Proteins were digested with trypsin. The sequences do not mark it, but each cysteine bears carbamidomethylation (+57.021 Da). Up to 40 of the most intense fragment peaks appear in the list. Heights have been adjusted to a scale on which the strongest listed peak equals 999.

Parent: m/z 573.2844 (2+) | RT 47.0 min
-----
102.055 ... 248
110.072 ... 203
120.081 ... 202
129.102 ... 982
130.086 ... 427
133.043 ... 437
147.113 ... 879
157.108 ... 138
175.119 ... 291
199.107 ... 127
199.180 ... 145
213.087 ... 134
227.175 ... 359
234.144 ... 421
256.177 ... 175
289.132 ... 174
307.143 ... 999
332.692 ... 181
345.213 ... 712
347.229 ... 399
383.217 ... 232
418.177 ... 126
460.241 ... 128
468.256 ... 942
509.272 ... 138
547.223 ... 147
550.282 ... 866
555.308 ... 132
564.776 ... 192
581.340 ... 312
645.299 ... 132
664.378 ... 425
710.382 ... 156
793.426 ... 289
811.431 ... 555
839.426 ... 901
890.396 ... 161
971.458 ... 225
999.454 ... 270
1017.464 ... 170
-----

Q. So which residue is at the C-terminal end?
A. Lysine, written K.

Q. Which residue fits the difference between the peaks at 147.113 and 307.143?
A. Gap 160.030: cysteine (C) with carbamidomethylation, residue mass 160.031.

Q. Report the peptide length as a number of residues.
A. Peptide length = 9 residues.

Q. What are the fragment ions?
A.
102.055 imm E
129.102 y1-H2O
130.086 y1-NH3
133.043 imm C(cam)
147.113 y1
213.087 internal PD
256.177 b2
289.132 y2-H2O
307.143 y2
418.177 y3-H2O
468.256 b4
547.223 y4-H2O
564.776 precursor-NH3++
581.340 b5
710.382 b6
811.431 a7
839.426 b7
890.396 y7
971.458 y8-H2O
999.454 b8

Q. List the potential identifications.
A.
- RVPDIT[Formyl]ECK [90%]

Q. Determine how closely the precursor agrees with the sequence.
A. Since the calculated m/z is 573.2846, the error works out to -0.4 ppm.

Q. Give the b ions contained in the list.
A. b2, b4, b5, b6, b7 and b8.